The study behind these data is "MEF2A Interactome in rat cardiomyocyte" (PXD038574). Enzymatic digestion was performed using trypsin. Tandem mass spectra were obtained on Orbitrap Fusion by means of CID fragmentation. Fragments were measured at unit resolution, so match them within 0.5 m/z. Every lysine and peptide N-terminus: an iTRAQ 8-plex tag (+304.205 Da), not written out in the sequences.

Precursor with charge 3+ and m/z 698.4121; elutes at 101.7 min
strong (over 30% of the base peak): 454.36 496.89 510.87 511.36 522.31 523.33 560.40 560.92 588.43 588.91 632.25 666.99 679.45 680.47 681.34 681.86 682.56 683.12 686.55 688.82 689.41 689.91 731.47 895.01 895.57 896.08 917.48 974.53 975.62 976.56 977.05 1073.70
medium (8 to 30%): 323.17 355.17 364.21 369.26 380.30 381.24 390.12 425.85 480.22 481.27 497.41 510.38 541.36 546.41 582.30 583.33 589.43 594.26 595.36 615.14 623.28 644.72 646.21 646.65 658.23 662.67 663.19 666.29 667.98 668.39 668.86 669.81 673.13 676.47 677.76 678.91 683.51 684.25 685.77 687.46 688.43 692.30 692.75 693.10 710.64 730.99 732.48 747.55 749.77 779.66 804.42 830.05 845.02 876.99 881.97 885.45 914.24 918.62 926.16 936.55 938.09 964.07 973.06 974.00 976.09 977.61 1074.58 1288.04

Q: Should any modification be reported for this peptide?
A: No modifications to list.

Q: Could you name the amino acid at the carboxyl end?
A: Arginine, written R.

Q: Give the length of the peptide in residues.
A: It has 13 residues.

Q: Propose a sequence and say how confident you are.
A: KLGLVGWVQNTNR
Probability correct: 99%

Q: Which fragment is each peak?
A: 390.12 [y3], 632.25 [y5], 917.48 [y7], 974.53 [y8], 1073.70 [y9], 594.26 [y10++], 425.85 [b2++], 454.36 [b3++], 510.87 [b4++], 560.40 [b5++], 588.91 [b6++], 681.86 [b7++], 731.47 [y6 or b8++], 692.75 [precursor-H2O+++], 918.62 [y7 M+1], 975.62 [y8 M+1], 1074.58 [y9 M+1]

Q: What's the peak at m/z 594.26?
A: m/z 594.26, ion y10++, the last 10 residues (LVGWVQNTNR), charge 2+.

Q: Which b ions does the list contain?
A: b2, b3, b4, b5, b6 and b7.